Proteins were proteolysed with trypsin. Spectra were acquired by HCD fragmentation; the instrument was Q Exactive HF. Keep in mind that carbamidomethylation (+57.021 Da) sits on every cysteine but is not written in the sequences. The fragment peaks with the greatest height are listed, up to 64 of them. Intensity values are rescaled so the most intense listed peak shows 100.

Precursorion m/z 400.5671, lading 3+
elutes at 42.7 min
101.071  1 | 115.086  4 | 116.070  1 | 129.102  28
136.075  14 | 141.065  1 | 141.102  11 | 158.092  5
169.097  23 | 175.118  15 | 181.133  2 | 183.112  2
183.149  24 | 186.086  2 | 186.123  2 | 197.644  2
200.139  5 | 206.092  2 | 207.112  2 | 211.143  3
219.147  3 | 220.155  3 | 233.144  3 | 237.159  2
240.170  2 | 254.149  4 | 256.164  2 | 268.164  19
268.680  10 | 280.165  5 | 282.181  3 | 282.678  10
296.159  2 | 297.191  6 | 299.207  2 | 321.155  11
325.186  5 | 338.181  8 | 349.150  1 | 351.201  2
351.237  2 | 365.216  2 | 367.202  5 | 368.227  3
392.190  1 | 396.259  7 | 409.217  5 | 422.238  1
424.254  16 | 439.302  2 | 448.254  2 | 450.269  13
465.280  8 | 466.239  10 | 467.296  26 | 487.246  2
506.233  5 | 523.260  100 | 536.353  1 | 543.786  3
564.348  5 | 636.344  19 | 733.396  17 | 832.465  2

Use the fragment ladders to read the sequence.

With m/z 400.5671 and charge 3+, the precursor has a neutral mass of 1198.679 Da.

y ions read from the C-terminal end; the starting point is water plus a proton (19.018):
y1 175.118: +156.100 = R
y2 338.181: +163.063 = Y
y3 409.217: +71.036 = A
y4 466.239: +57.022 = G
y5 523.260: +57.021 = G
y6 636.344: +113.084 = L/I
y7 733.396: +97.052 = P
y8 832.465: +99.069 = V
The whole peptide (MH+) lies 367.22 above the last y ion, matching a gap that this step does not resolve

From the N-terminus, the b series, with one proton (1.007) as its origin:
b2 200.139: +199.132 = possibly A + K (order not shown)
b3 297.191: +97.052 = P
b4 368.227: +71.036 = A
b5 467.296: +99.069 = V
b6 564.348: +97.052 = P

The steps fix [gap 199.132]PAVPLGGAYR, where a mass stands for residues that they leave open. I and L are not distinguished.

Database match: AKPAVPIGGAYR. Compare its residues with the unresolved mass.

199.132: AK, 199.132 by calculation
The peptide's calculated mass is 1198.682 Da.

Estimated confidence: 95%
Marked peaks: 175.118 = y_1 | 338.181 = y_2 | 409.217 = y_3 | 466.239 = y_4 | 523.260 = y_5 | 636.344 = y_6 | 733.396 = y_7 | 367.202 = y_7^2 | 832.465 = y_8 | 200.139 = b_2 | 297.191 = b_3 | 368.227 = b_4 | 467.296 = b_5 | 564.348 = b_6 | 282.678 = b_6^2 | 158.092 = y_1-NH3 | 321.155 = y_2-NH3 | 392.190 = y_3-NH3 | 506.233 = y_5-NH3 | 183.112 = b_2-NH3 | 280.165 = b_3-NH3 | 351.201 = b_4-NH3 | 450.269 = b_5-NH3 | 439.302 = a_5 | 536.353 = a_6 | 141.102 = internal-PA-CO | 169.097 = internal-PA | 183.149 = internal-PI-CO | 186.086 = internal-GGA | 211.143 = internal-PI | 268.164 = internal-PAV | 325.186 = internal-PIGG | 349.150 = internal-GGAY | 365.216 = internal-PAVP | 396.259 = internal-KPAV | 136.075 = imm Y